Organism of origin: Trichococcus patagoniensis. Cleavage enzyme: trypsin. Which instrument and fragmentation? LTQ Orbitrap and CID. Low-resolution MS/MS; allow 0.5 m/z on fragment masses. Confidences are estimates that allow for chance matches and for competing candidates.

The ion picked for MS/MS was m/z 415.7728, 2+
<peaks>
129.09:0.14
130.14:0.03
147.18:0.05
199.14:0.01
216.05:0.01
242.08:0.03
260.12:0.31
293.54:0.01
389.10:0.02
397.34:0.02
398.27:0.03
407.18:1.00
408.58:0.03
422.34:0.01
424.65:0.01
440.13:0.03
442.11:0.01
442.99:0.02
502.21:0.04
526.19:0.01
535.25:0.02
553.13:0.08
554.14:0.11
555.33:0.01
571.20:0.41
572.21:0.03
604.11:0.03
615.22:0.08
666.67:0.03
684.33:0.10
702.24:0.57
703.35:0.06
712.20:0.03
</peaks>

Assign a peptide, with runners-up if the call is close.
KSLIEIK
Confidence in the match: firm, 99%

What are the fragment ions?
147.18 = y1, 260.12 = y2, 389.10 = y3, 502.21 = y4, 615.22 = y5, 702.24 = y6, 216.05 = b2, 571.20 = b5, 684.33 = b6, 129.09 = y1-H2O, 242.08 = y2-H2O, 553.13 = b5-H2O, 554.14 = b5-NH3, 555.33 = b5-NH3 13C, 572.21 = b5 13C, 703.35 = y6 13C

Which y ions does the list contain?
y1, y2, y3, y4, y5 and y6.

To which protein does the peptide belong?
Large ribosomal subunit protein uL3 (rplC, A0A2T5IPA3), residues 198 to 204.